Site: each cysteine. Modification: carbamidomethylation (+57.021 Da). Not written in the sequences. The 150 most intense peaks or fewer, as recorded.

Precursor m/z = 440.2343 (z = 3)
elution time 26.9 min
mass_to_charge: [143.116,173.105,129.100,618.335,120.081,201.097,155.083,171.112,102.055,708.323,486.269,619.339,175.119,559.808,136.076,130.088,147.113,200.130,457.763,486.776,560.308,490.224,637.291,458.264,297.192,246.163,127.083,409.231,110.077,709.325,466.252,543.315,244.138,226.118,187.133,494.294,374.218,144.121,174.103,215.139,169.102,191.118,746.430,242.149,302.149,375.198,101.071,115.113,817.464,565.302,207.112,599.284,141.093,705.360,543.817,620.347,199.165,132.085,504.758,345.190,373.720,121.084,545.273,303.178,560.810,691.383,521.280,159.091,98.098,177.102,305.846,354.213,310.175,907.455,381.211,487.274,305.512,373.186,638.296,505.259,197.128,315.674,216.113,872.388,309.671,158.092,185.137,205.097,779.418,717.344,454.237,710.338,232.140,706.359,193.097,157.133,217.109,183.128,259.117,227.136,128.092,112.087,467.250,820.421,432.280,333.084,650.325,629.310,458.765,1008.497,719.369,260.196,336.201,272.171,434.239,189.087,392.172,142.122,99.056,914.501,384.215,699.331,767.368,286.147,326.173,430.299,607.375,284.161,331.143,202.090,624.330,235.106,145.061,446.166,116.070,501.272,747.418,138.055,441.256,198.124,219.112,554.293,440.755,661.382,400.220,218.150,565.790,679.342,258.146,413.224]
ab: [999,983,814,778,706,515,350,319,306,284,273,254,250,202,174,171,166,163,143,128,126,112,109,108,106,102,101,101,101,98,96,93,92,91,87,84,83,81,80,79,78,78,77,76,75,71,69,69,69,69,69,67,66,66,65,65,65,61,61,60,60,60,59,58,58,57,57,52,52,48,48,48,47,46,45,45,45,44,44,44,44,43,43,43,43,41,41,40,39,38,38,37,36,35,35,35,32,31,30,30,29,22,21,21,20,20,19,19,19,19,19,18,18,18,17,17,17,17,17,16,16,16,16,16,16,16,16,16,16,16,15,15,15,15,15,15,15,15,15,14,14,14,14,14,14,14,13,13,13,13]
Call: AEFGPAKPFAGAR
Match confidence: 99%
Could also be: none
Modified residues: none
Theoretical neutral mass: 1317.6830 Da
Intensity explained: 32%
Bond coverage: 11 of 12
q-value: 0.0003
Observed mass: 1317.681 Da
Residues whose order the peaks leave open: G11-A12
Annotation:
618.335,y6
120.081,imm(F)
102.055,imm(E)
486.269,y10²⁺
619.339,y6 isotope
175.119,y1
559.808,y11²⁺
457.763,y9²⁺
560.308,y11²⁺ isotope
458.264,y9²⁺ isotope
297.192,internal PAK
409.231,y8²⁺
226.118,internal GPA
374.218,y4
746.430,y7
302.149,internal FGP
817.464,y8
620.347,y6 2nd isotope
373.720,y7²⁺
121.084,imm(F) isotope
303.178,y3
560.810,y11²⁺ 2nd isotope
521.280,y5
354.213,internal GPAK
373.186,internal FGPA
309.671,y6²⁺
158.092,y1-NH3
112.087,imm(R-NH3)
458.765,y9²⁺ 2nd isotope
434.239,precursor-H2O³⁺
914.501,y9
286.147,y3-NH3
624.330,y12²⁺

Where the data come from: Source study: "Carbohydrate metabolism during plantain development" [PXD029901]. This sample is of Musa AAB Group origin. The sample was digested using trypsin. MS/MS acquired on Q Exactive.